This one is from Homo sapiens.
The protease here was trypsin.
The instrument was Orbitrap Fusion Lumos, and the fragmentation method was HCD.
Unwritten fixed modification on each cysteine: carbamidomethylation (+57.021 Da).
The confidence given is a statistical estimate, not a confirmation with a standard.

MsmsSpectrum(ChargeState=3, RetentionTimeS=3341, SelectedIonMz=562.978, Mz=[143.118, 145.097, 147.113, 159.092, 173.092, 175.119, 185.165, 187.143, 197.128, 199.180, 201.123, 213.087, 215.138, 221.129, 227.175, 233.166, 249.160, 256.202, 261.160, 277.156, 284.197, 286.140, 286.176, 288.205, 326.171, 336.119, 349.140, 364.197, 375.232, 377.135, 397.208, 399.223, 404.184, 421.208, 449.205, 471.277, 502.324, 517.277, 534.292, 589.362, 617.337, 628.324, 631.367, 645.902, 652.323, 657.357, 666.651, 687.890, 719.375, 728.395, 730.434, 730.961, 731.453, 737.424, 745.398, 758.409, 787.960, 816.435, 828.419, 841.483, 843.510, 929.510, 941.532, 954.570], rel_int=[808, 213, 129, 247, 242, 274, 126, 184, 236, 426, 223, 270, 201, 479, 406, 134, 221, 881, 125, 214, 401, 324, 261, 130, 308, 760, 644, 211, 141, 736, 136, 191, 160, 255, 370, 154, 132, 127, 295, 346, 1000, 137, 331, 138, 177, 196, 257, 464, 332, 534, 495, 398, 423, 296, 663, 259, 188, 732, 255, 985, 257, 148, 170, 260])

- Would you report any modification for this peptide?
  Negative.

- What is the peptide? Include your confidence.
  1. TALFPDLLAQGNASLR: confident

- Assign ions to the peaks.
  y1 at 175.119, y2 at 288.205, y3 at 375.232, y6 at 617.337, y7 at 745.398, y8 at 816.435, y9 at 929.510, b2 at 173.092, b3 at 286.176, b7 at 758.409, y7-H2O++ at 364.197, a2 at 145.097, int(PDL) at 326.171

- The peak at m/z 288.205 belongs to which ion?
  Peak m/z 288.205 -> y2: the last 2 residues (LR), charge 1+.

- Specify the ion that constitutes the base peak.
  The ion at m/z 617.337 is y6, corresponding to the last 6 residues (GNASLR), charge 1+.

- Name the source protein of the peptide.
  CD276 antigen (CD276, Q5ZPR3), residues 93 to 108.